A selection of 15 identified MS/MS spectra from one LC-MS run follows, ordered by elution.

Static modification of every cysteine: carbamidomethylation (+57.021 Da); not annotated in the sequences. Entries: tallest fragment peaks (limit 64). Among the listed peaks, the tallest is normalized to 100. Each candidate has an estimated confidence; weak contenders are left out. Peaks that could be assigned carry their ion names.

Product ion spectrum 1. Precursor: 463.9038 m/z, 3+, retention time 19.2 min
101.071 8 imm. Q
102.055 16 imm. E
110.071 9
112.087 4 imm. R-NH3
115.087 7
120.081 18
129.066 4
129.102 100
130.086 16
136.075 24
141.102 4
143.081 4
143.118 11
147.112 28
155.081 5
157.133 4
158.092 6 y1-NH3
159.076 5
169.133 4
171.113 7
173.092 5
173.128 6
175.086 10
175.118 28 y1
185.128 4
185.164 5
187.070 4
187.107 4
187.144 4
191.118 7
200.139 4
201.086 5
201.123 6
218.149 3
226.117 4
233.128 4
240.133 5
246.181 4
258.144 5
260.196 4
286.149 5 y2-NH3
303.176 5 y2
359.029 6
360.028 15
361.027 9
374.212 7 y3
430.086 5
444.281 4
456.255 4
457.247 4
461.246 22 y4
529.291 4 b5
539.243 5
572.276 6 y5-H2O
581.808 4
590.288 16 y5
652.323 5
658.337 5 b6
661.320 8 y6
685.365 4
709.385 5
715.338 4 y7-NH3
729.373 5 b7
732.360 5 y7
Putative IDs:
  TKGEIEAAESAQR (0.99)
Calculated monoisotopic mass: 1388.6896 Da; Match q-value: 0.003; Neutral mass: 1388.690 Da

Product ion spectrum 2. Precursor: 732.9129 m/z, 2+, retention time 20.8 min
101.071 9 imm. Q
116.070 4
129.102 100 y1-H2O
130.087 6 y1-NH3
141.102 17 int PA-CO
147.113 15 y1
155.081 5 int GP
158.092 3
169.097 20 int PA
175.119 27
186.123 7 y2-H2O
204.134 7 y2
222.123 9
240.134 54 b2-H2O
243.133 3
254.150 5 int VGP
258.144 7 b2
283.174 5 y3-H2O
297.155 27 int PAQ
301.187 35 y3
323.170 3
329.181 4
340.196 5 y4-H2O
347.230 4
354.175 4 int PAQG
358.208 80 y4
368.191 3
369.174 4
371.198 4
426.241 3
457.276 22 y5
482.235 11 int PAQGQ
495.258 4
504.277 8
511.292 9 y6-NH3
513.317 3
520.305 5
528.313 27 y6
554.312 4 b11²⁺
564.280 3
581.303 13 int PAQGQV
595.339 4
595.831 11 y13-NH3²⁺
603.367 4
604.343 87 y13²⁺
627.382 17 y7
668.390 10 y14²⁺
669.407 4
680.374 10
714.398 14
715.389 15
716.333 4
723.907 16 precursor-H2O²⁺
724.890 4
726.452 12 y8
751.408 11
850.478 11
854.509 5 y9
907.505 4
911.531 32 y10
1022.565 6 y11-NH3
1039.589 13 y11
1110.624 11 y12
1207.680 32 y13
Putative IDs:
  EKPAQGQVVAVGPGK (0.99)
Calculated monoisotopic mass: 1463.8096 Da; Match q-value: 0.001; Neutral mass: 1463.811 Da

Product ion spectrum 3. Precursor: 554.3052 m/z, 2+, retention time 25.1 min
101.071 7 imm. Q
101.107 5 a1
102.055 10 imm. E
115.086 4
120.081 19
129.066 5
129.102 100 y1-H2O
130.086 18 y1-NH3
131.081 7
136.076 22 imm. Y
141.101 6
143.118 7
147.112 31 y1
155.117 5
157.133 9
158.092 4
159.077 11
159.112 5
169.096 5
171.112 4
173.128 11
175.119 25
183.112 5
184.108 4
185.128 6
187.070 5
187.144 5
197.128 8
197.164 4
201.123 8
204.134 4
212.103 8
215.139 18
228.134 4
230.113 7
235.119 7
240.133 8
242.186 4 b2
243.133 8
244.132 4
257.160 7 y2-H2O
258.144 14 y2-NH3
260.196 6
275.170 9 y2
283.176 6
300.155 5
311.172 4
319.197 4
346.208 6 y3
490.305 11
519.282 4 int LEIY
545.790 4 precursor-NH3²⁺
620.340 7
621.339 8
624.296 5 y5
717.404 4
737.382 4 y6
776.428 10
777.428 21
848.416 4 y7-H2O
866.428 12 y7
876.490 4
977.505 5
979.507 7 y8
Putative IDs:
  KLEIYDAQK (0.99)
Calculated monoisotopic mass: 1106.5972 Da; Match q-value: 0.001; Neutral mass: 1106.596 Da

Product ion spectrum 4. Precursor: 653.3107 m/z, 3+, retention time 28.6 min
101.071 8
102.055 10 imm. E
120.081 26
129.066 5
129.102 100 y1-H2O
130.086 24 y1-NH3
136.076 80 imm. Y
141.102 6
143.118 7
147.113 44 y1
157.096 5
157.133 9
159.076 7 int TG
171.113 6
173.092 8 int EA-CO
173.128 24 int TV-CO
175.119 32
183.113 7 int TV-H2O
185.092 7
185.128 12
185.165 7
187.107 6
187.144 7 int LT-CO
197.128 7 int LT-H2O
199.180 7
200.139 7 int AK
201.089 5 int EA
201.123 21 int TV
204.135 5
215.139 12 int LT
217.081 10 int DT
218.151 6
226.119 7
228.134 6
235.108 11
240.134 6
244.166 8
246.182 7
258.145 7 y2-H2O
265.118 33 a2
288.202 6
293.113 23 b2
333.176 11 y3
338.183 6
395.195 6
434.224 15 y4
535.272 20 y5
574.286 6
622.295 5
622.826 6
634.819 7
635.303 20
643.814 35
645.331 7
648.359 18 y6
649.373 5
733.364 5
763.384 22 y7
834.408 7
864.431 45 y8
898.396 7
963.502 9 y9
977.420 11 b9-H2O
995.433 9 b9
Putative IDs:
  YEEAKGDTTVTDLTTGEK (0.99)
Calculated monoisotopic mass: 1956.9164 Da; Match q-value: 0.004; Neutral mass: 1956.910 Da

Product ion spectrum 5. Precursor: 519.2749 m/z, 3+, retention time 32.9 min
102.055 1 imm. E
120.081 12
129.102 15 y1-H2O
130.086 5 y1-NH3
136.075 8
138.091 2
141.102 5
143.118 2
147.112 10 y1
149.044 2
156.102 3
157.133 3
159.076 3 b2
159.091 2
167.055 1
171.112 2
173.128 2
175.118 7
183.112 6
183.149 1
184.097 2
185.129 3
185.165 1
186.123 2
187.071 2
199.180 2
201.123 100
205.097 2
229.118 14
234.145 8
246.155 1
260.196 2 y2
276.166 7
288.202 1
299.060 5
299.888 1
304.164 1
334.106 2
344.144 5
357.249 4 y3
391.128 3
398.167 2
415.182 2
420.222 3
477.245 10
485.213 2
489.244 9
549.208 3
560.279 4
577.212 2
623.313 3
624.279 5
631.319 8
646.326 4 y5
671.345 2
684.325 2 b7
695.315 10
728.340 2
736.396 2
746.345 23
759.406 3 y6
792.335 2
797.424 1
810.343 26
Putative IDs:
  TGKPGQDLLCEPLK (0.90)
Calculated monoisotopic mass: 1554.8076 Da; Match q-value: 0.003; Neutral mass: 1554.803 Da

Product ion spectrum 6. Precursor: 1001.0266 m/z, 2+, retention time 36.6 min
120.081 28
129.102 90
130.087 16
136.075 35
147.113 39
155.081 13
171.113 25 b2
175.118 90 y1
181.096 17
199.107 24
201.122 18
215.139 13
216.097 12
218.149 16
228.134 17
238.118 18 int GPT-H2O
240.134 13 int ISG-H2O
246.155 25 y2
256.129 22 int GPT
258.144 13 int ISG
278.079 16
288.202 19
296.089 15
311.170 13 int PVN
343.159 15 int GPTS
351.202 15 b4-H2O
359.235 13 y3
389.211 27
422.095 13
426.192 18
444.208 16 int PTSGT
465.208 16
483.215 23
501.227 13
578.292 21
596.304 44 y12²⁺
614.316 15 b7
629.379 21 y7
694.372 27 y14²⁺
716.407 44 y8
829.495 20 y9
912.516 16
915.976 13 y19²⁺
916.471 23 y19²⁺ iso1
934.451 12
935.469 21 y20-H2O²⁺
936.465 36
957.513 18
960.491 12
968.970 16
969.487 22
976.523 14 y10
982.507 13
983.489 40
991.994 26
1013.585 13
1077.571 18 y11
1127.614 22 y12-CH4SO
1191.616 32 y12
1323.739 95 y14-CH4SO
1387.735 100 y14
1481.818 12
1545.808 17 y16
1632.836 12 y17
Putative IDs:
  IGPTSGTPVNTM[+15.9949]ISGGGVIAR (0.99)
Calculated monoisotopic mass: 2000.0361 Da; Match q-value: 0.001; Neutral mass: 2000.039 Da

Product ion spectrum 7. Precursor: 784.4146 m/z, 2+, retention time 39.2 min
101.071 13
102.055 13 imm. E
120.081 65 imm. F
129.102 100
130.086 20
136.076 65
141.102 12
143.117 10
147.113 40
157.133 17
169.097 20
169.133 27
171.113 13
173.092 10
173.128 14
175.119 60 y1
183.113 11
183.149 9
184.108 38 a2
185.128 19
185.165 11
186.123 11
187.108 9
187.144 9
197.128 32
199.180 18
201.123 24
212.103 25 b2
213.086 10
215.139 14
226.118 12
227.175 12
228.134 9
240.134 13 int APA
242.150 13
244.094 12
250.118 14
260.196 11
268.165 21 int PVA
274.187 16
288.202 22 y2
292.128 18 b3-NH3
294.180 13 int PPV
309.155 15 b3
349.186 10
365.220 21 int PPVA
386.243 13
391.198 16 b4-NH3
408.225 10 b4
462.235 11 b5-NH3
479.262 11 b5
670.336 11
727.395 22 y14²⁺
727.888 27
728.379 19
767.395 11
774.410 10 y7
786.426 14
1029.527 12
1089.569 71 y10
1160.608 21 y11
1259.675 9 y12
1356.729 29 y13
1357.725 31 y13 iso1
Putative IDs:
  NPPVAPAFTANAELR (0.99)
Calculated monoisotopic mass: 1566.8154 Da; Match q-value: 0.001; Neutral mass: 1566.815 Da

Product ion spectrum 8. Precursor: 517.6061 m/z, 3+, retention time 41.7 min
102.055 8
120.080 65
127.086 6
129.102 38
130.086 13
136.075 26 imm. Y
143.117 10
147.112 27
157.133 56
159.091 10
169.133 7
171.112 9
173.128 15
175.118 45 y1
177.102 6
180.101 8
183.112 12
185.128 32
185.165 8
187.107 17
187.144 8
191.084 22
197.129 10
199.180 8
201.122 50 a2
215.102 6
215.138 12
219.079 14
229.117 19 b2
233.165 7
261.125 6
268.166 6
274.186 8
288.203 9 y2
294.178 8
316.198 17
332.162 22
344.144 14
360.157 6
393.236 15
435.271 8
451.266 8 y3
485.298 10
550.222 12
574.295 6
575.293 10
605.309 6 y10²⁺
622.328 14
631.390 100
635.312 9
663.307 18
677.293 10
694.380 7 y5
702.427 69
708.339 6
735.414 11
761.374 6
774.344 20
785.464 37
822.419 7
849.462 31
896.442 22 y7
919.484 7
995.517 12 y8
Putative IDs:
  LDIDVVSDKDYLR (0.99)
Calculated monoisotopic mass: 1549.7988 Da; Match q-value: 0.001; Neutral mass: 1549.796 Da

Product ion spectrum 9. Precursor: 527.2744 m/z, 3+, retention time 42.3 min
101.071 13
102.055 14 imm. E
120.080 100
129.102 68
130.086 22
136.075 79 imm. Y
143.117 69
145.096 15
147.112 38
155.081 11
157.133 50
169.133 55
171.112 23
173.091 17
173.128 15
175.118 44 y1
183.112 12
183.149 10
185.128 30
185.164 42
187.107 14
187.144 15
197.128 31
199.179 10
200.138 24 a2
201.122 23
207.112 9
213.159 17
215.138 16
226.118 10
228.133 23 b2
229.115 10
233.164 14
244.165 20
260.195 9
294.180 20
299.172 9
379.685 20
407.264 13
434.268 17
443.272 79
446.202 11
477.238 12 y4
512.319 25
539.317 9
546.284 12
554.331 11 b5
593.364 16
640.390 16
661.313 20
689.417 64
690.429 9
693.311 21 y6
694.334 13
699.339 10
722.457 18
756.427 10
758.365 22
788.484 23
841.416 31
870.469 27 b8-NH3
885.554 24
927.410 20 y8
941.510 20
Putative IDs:
  NIINVVAYSENTSR (0.90)
Calculated monoisotopic mass: 1578.8002 Da; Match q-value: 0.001; Neutral mass: 1578.801 Da

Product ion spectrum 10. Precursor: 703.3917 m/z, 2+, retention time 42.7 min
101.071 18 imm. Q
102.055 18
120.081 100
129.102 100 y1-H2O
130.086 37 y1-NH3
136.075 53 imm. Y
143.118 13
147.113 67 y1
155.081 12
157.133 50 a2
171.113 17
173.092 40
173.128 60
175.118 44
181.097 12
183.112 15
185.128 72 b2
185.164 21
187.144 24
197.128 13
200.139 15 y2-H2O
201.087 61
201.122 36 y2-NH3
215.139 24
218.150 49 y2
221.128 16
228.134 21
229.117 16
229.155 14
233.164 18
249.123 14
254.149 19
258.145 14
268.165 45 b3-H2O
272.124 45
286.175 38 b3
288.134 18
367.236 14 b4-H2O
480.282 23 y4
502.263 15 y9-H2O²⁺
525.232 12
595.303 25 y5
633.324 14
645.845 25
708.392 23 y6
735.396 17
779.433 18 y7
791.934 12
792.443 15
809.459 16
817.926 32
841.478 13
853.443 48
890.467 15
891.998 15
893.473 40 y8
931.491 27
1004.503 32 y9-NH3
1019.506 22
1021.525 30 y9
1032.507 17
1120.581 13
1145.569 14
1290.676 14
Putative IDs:
  IATVQNAIDYVAK (0.99)
Calculated monoisotopic mass: 1404.7613 Da; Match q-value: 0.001; Neutral mass: 1404.769 Da

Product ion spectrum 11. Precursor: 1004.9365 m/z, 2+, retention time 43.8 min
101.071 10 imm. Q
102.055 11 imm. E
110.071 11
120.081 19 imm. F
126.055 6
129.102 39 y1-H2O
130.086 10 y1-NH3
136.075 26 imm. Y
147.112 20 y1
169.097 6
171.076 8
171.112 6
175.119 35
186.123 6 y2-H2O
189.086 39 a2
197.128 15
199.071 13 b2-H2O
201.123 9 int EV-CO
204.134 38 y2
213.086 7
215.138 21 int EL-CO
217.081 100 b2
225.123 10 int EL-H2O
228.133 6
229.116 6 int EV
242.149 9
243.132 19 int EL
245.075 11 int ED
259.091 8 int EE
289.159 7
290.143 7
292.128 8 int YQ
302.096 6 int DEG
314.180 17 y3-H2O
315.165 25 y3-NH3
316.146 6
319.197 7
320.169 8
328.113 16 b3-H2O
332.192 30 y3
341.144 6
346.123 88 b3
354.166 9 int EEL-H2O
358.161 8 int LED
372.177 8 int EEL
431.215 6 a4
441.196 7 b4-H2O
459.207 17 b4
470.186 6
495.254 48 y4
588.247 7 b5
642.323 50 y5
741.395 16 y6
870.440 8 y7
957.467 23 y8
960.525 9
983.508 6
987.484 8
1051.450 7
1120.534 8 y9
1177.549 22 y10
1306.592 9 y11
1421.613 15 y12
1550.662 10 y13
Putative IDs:
  SEELEDEGYSEVFYQGK (0.99)
Calculated monoisotopic mass: 2007.8585 Da; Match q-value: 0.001; Neutral mass: 2007.858 Da

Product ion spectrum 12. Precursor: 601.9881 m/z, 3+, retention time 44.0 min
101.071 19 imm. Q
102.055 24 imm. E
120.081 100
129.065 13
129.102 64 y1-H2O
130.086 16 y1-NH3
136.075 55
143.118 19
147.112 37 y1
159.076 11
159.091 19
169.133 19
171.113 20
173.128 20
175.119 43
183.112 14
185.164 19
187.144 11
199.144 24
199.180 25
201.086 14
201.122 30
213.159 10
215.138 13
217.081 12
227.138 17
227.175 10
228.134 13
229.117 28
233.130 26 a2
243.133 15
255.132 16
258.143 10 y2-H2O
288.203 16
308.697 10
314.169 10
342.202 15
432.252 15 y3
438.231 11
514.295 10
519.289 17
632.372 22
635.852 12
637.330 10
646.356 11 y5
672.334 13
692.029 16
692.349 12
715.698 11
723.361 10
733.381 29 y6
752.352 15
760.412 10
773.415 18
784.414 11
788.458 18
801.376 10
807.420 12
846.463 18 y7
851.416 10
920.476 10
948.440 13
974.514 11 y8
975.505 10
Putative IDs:
  M[+15.9949]IDIIVEQLSVDREK (0.90)
Calculated monoisotopic mass: 1802.9448 Da; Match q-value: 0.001; Neutral mass: 1802.942 Da

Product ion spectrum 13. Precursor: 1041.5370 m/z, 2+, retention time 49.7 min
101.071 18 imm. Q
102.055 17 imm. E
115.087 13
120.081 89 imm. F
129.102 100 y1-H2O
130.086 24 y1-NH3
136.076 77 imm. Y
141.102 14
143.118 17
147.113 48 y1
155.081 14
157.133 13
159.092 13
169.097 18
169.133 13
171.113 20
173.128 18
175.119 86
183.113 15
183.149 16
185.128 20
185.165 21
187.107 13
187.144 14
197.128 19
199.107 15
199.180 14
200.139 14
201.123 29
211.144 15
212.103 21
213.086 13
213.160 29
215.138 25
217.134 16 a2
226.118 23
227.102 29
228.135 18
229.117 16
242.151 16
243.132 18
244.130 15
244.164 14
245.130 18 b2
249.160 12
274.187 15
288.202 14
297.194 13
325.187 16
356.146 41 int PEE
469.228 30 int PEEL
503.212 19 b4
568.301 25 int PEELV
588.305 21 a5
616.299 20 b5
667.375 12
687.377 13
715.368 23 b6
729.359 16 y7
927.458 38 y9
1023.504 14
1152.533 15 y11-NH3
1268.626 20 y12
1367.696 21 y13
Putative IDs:
  FPEELVVVQNPTGGTFGYK (0.90)
Calculated monoisotopic mass: 2081.0470 Da; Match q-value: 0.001; Neutral mass: 2081.059 Da

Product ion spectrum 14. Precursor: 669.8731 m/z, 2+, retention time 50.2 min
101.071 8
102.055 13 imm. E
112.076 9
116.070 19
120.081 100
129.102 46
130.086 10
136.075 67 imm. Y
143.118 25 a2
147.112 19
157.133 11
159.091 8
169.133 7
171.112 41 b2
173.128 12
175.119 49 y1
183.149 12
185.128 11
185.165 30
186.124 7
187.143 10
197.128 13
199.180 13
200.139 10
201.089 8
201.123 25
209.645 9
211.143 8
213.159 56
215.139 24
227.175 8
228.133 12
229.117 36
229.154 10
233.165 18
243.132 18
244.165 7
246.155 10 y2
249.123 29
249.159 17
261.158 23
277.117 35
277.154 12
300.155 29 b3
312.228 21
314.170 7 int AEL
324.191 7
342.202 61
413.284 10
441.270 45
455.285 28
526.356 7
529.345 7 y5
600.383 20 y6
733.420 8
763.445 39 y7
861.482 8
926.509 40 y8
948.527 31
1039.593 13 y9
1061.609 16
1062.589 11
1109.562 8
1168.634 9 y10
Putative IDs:
  VAELYYAVLAAR (0.99)
Calculated monoisotopic mass: 1337.7343 Da; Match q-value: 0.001; Neutral mass: 1337.732 Da

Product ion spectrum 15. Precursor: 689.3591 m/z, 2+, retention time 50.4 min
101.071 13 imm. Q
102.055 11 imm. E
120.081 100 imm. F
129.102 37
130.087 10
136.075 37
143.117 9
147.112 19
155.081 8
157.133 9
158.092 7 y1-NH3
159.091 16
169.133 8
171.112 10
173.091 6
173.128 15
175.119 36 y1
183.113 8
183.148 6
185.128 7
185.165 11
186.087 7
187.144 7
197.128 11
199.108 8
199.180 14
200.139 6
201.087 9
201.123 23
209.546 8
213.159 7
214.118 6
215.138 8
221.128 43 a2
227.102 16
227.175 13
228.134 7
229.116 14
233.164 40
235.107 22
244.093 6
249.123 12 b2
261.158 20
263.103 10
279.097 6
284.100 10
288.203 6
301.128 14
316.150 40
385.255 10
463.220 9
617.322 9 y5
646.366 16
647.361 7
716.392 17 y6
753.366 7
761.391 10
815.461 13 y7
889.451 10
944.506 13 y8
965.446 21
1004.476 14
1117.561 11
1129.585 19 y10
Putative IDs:
  TFGQEVVEELAR (0.99)
Calculated monoisotopic mass: 1376.6936 Da; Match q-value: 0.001; Neutral mass: 1376.704 Da

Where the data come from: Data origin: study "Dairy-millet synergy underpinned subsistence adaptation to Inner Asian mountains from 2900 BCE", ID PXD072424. Conditions of this sample: organism: Homo sapiens; material: dental calculus; extract: EDTA demineralization, FASP tryptic digest. The peptides result from digestion with trypsin. The peptides were measured on Q Exactive HF.